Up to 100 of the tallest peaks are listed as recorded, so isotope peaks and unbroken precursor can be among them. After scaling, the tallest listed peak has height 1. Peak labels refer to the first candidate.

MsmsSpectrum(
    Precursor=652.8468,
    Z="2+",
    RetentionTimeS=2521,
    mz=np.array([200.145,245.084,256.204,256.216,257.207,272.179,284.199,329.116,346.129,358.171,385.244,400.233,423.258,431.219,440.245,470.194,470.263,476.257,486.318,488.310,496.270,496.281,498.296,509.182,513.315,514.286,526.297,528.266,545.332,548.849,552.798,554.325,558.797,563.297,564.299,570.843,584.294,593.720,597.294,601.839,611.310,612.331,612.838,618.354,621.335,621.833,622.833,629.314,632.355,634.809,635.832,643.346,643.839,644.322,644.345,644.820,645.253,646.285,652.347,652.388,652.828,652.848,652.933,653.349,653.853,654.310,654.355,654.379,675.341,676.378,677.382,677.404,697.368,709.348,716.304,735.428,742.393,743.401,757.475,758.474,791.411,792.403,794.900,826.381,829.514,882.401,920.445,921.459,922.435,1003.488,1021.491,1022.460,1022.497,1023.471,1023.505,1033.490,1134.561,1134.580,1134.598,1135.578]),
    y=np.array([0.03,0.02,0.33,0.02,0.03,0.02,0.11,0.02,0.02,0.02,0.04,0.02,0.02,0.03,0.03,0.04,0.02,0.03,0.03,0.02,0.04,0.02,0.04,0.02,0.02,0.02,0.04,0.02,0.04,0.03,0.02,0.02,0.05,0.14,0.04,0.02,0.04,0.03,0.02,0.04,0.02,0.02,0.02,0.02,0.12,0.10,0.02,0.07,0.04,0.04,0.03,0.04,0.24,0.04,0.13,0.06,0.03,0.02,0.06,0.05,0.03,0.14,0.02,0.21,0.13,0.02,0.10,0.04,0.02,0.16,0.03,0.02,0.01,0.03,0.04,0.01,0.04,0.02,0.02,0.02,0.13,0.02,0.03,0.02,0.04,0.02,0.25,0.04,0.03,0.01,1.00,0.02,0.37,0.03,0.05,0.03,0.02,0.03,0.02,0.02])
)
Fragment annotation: 400.233 -> y3 +QPR, 563.297 -> y4 +Y, 676.378 -> y5 +I, 791.411 -> y6 +D, 920.445 -> y7 +E, 1021.491 -> y8 +T, 1134.580 -> y9 +L, 284.199 -> b2 +(+57.02)-LL, 385.244 -> b3 +T, 514.286 -> b4 +E, 629.314 -> b5 +D, 742.393 -> b6 +I, 1003.488 -> y8-H2O, 558.797 -> y9-H2O²⁺, 496.281 -> b4-H2O, 611.310 -> b5-H2O, 256.204 -> a2, 643.839 -> prec-H2O²⁺, 644.322 -> prec-NH3²⁺, 652.848 -> prec²⁺, 257.207 -> a2 isotope, 564.299 -> y4 isotope, 644.345 -> prec-H2O²⁺ isotope, 644.820 -> prec-NH3²⁺ isotope, 653.349 -> prec²⁺ isotope, 653.853 -> prec²⁺ 2nd isotope, 654.355 -> prec²⁺ 3rd isotope, 677.382 -> y5 isotope, 743.401 -> b6 isotope, 1022.497 -> y8 isotope, 1023.505 -> y8 2nd isotope, 1135.578 -> y9 isotope
Putative peptide: (+57.02)-LLTEDIYQPR (confidence 85%) or other (confidence 15%)
Elemental formula: C58H93N15O19
Calculated mass: 1303.6772 Da
Explained intensity: 67%
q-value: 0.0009
Neutral mass: 1303.679 Da
Residues whose order the peaks leave open: Q8-R10

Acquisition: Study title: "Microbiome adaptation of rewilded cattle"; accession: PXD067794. This sample is of Bos taurus origin. Recorded for this sample: material: feces; setting: rewilded free-ranging herd, forest and coastal foraging; extract: microbial cell protein, in-gel tryptic digest. Enzyme: trypsin. Data were collected on timsTOF Pro.